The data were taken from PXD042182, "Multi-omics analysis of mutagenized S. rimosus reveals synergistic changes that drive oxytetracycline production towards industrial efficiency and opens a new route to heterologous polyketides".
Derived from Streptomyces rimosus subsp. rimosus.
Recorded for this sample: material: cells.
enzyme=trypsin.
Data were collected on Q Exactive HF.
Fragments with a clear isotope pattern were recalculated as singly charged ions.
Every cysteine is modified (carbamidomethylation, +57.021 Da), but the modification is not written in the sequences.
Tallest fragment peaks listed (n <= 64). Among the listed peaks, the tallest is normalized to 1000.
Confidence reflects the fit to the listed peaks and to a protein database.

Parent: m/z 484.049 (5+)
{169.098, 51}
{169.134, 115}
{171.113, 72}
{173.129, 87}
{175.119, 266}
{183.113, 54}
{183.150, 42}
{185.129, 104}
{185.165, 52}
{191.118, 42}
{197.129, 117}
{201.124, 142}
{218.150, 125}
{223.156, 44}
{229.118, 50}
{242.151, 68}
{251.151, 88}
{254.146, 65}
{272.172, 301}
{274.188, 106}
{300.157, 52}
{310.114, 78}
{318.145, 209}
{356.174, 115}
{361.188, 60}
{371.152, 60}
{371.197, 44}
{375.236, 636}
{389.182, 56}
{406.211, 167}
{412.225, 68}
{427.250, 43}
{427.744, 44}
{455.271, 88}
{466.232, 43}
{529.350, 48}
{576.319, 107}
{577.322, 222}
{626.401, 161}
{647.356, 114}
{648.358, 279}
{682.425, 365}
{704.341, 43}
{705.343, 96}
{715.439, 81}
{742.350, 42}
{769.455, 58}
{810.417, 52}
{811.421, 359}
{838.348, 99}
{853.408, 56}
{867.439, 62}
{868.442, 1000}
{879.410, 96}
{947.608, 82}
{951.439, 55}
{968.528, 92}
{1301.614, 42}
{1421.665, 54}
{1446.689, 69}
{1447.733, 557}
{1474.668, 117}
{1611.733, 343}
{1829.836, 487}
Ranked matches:
1. FAHIDASHLYEHVHGDIVTVR, fairly confident
Modified residues: none
Calculated monoisotopic mass: 2415.2084 Da
Backbone bonds with an ion: 8 of 20
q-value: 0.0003
Protein: Class I SAM-dependent methyltransferase (SRIMR7_25315, A0ABY3Z659)
Taxon: Streptomyces rimosus
Neutral mass: 2415.209 Da
Residues the ladder does not order: F1-H3, I4-S7, L9-H12, V13-D16, I17-V18
Peak identities:
y1: 175.12
y2: 274.19
y3: 375.24
b3: 356.17
b7: 742.35
b8: 879.41
b12: 1421.67
b16: 1829.84
a2: 191.12
IDA internal: 300.16
HGD internal: 310.11